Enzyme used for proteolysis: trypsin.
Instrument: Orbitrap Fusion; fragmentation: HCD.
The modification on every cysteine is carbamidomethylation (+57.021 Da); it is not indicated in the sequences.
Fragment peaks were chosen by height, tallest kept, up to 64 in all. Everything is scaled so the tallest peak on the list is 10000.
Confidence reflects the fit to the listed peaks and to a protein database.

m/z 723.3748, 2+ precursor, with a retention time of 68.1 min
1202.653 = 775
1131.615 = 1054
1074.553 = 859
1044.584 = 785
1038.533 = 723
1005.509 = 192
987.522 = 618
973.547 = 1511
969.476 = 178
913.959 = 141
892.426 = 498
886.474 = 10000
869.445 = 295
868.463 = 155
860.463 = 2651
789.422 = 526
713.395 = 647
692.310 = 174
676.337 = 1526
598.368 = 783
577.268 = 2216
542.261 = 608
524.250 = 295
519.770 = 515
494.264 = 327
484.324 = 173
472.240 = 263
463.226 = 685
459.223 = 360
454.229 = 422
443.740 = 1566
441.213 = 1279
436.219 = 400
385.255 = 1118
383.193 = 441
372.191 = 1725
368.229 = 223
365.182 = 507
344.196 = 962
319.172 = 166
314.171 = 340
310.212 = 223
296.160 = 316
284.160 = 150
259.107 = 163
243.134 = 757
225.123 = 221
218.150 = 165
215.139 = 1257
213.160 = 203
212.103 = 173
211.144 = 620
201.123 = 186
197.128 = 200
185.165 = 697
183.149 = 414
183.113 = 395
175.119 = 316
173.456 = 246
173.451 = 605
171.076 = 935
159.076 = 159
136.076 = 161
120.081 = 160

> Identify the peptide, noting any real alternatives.
(pyro)-QFISTPLVNGSGSR (firm)

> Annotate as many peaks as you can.
immonium F 120.081; y1 175.119; internal IS-H2O 183.113; internal PL-CO 183.149; internal LV-CO 185.165; internal IS 201.123; internal PL 211.144; internal LV 213.160; b2 259.107; internal PLV 310.212; y3 319.172; a3 344.196; b3 372.191; b4-H2O 441.213; y9++ 443.740; b4 459.223; y5 463.226; y10++ 494.264; b5-H2O 542.261; y6 577.268; y7 676.337; y8 789.422; y9-H2O 868.463; y9-NH3 869.445; y9 886.474; y10 987.522; y11 1074.553
Likely also present: ELASAIFDNVPIR [z=2] - b2 243.134; b3 314.171; y3 385.255; b5 472.240; y4 484.324; y5 598.368; y6 713.395; y7 860.463; y8 973.547; y9 1044.584; y10 1131.615; y11 1202.653